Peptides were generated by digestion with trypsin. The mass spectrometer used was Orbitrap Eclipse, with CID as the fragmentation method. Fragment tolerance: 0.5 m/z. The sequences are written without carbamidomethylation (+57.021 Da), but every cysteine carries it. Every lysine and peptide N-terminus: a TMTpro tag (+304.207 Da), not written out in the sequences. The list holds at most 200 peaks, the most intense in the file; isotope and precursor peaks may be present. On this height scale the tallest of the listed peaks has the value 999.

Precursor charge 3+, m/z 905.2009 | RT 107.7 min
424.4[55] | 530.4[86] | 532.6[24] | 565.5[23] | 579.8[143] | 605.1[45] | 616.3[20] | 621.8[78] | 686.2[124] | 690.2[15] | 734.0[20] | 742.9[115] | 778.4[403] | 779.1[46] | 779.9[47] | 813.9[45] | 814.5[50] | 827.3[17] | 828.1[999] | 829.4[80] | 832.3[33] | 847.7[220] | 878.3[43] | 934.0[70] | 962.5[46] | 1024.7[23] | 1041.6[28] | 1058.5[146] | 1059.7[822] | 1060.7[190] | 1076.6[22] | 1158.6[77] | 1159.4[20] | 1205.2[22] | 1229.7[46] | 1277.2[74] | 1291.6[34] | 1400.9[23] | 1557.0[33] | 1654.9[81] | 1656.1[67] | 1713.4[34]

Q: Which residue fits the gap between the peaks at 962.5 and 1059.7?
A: They sit 97.2 apart, and that matches proline (P) (residue mass 97.1).

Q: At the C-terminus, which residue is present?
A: Lysine, written K.

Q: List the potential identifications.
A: KSEAPSYIAVPDPSVLK
Estimated confidence: 0.99

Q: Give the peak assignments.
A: 847.7 y_5 | 424.4 y_5++ | 962.5 y_6 | 1059.7 y_7 | 530.4 y_7++ | 1158.6 y_8 | 579.8 y_8++ | 1229.7 y_9 | 1024.7 b_4 | 605.1 b_6++ | 686.2 b_7++ | 742.9 b_8++ | 778.4 b_9++ | 1654.9 b_10 | 828.1 b_10++ | 934.0 b_12++ | 829.4 y_5-H2O | 1041.6 y_7-H2O | 1060.7 y_7 isotope | 1656.1 b_10 isotope

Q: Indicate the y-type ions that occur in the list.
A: y5, y6, y7, y8 and y9.

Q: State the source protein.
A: Sex comb on midleg-like protein 2 (SCML2, Q9UQR0), residues 605 to 621.

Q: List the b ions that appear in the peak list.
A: b4, b6, b7, b8, b9, b10 and b12.

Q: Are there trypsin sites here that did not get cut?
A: Yes: after K1 (1 in all).